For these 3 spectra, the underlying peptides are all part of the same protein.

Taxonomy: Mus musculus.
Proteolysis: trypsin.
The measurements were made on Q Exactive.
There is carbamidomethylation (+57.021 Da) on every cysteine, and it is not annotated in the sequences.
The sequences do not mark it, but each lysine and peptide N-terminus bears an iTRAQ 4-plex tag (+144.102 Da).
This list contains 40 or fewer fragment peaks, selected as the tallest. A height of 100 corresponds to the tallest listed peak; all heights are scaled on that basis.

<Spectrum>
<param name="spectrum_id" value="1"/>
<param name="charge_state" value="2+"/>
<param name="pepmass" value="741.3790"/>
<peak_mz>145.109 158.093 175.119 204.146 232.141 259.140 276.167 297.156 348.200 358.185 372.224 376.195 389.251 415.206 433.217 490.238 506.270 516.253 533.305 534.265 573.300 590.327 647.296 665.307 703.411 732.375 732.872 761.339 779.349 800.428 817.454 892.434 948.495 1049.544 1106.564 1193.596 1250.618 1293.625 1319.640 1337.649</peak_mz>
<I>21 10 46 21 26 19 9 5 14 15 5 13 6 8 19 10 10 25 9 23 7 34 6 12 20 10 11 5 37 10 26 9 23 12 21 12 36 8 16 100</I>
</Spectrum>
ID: SGSGTMNLGGSLTR
How sure: near certain
Ions assigned:
* 145.109 = intact tag
* 158.093 = y1-NH3
* 175.119 = y1
* 204.146 = a1
* 232.141 = b1
* 259.140 = y2-NH3
* 276.167 = y2
* 348.200 = a3
* 358.185 = b3-H2O
* 372.224 = y3-NH3
* 376.195 = b3
* 389.251 = y3
* 415.206 = b4-H2O
* 433.217 = b4
* 506.270 = a5
* 516.253 = b5-H2O
* 533.305 = y5
* 534.265 = b5
* 573.300 = y6-NH3
* 590.327 = y6
* 647.296 = b6-H2O
* 665.307 = b6
* 703.411 = y7
* 732.375 = p-H2O++
* 732.872 = p-NH3++
* 761.339 = b7-H2O
* 779.349 = b7
* 800.428 = y8-NH3
* 817.454 = y8
* 892.434 = b8
* 948.495 = y9
* 1049.544 = y10
* 1106.564 = y11
* 1193.596 = y12
* 1250.618 = y13

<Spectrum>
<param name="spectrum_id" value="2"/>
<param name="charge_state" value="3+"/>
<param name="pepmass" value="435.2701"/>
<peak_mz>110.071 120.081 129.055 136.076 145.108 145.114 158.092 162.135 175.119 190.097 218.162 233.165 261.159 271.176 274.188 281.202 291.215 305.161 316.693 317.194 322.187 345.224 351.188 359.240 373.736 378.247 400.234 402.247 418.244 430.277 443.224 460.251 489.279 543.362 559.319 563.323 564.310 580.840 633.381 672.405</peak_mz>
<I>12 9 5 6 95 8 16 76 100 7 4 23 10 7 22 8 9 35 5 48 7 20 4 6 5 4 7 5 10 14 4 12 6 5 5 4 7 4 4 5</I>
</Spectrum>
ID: TKDIVNGLR
How sure: very likely
Ions assigned:
* 145.108 = intact tag
* 158.092 = y1-NH3
* 175.119 = y1
* 218.162 = a1
* 271.176 = y2-NH3
* 317.194 = b3++
* 345.224 = y3
* 373.736 = b4++
* 633.381 = b3

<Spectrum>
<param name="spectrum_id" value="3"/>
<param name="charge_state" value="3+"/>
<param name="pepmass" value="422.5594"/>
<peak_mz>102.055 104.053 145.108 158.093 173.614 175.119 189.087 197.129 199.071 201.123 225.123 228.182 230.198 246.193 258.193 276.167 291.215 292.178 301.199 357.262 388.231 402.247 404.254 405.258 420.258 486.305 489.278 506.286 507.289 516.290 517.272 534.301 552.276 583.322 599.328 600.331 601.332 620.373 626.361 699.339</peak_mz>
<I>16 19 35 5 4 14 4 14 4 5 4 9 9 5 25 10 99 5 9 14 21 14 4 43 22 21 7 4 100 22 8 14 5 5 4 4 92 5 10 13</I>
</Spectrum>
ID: LVEDMENK
How sure: near certain
Ions assigned:
* 102.055 = imm(E)
* 104.053 = imm(M)
* 145.108 = intact tag
* 230.198 = a1
* 258.193 = b1
* 291.215 = y1
* 357.262 = b2
* 388.231 = y2-NH3
* 405.258 = y2
* 486.305 = b3
* 516.290 = y3-H2O
* 517.272 = y3-NH3
* 534.301 = y3
* 583.322 = b4-H2O
* 601.332 = b4

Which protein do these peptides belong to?
F-actin-capping protein subunit beta (Capzb, P47757).

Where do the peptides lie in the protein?
SGSGTMNLGGSLTR (182-195), LVEDMENK (216-223), TKDIVNGLR (236-244).

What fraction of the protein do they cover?
Out of 277 residues, 31; that is 11%.